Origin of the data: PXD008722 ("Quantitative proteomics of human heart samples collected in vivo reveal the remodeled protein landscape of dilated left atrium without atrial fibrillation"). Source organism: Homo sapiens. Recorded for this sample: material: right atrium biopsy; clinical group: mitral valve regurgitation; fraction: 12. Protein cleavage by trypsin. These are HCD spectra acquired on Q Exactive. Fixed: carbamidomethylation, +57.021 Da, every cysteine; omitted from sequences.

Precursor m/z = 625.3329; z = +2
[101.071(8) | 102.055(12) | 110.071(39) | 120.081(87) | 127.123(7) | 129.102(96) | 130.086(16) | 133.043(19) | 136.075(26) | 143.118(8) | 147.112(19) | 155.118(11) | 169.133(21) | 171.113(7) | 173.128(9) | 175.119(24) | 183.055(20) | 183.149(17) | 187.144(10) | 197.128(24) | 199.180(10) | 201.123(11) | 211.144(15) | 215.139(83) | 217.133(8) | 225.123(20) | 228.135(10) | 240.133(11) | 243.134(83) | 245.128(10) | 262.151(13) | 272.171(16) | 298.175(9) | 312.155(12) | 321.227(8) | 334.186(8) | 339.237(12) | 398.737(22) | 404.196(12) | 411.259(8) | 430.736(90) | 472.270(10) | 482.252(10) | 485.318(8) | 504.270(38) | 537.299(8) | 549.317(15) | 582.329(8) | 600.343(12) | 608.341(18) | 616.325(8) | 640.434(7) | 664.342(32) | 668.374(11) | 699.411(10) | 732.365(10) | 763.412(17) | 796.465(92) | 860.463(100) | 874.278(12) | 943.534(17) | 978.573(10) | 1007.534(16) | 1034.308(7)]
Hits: {"ELFPVDVM[Oxidation]RK": "99%"}
Molecular formula: C56H92N14O16S; Precursor mass error: -1.9 ppm; Precursor neutral mass: 1248.651 Da; Residues whose order the peaks leave open: E1-L2, V7-R9
Interpreted peaks: 147.112 = y1, 549.317 = y4, 664.342 = y5, 763.412 = y6, 860.463 = y7, 430.736 = y7²⁺, 1007.534 = y8, 504.270 = y8²⁺, 243.134 = b2, 129.102 = y1-H2O, 130.086 = y1-NH3, 485.318 = y4-CH4SO, 600.343 = y5-CH4SO, 699.411 = y6-CH4SO, 796.465 = y7-CH4SO, 398.737 = y7-CH4SO²⁺, 943.534 = y8-CH4SO, 472.270 = y8-CH4SO²⁺, 225.123 = b2-H2O, 102.055 = a1, 215.139 = a2, 616.325 = p-H2O²⁺, 169.133 = int(PV-CO), 197.128 = int(PV), 217.133 = int(FP-CO), 245.128 = int(FP), 312.155 = int(PVD), 120.081 = immonium F